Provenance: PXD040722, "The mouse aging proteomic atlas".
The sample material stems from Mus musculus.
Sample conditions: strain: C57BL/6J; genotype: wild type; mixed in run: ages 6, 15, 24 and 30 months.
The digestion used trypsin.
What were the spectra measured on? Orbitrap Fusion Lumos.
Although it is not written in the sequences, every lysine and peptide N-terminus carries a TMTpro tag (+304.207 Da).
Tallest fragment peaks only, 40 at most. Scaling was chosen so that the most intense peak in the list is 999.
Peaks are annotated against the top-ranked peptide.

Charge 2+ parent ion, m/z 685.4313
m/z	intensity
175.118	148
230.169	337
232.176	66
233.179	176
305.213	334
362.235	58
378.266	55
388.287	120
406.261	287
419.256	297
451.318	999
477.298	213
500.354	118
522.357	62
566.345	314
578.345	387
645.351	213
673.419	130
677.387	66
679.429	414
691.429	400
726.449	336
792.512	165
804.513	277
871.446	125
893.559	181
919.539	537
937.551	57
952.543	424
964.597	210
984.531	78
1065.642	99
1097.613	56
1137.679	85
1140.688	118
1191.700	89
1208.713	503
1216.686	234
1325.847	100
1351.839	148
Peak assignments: y1 451.318, y2 566.345, y3 679.429, y4 792.512, y5 893.559, y6 964.597, b1 406.261, b2 477.298, b3 578.345, b4 691.429, b5 804.513, b6 919.539, b4-H2O 673.419, a1 378.266, tag ion 305.213
Candidate peptides: {"TATILDK": "secure"}
Elemental formula: C49[13C]14H110N10[15N]4O18
Monoisotopic mass: 1368.8474 Da
Precursor mass error: +0.5 ppm
Intensity explained: 54%
Observed mass: 1368.848 Da
Order taken from the database: none